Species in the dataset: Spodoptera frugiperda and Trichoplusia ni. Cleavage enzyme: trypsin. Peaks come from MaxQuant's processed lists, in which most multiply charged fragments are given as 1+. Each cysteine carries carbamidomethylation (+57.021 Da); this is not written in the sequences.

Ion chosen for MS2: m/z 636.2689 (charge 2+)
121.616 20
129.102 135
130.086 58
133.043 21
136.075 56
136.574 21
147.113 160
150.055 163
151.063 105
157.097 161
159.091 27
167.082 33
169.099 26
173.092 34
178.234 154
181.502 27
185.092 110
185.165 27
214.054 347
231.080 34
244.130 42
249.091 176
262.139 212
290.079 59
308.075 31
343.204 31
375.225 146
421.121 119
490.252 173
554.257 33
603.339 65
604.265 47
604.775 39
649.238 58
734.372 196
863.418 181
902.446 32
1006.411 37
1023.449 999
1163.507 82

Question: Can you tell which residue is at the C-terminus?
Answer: Lysine (K)

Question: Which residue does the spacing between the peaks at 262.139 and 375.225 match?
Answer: Here the gap is 113.086, a match for leucine or isoleucine (L/I) with its residue mass of 113.084.

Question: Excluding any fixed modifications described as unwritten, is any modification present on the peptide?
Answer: Yes, the following: oxidation on M2.

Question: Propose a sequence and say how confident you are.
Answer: TM[Oxidation]CEMLDLDK (confident, 99%)

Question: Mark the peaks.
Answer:
129.102	y1-18
130.086	y1-17
133.043	immonium C(cam)
147.113	y1
185.092	b2-64
231.080	b2-18
244.130	y2-18
249.091	b2
262.139	y2
290.079	int. CE
308.075	int. M[Oxidation]C
375.225	y3
421.121	int. CEM
490.252	y4
603.339	y5
734.372	y6
863.418	y7
1006.411	y8-17
1023.449	y8

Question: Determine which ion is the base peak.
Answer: Peak at m/z 1023.449, assigned y8: the last 8 residues (CEMLDLDK), charge 1+.

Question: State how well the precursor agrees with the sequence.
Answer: The calculated m/z equals 636.2694; accordingly, the error equals -0.9 ppm.

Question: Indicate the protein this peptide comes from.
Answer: Protein DEK (LOC118277058, A0A9R0DFS1, Spodoptera frugiperda), residues 304 to 313; it is shared, with other genes numbering 2.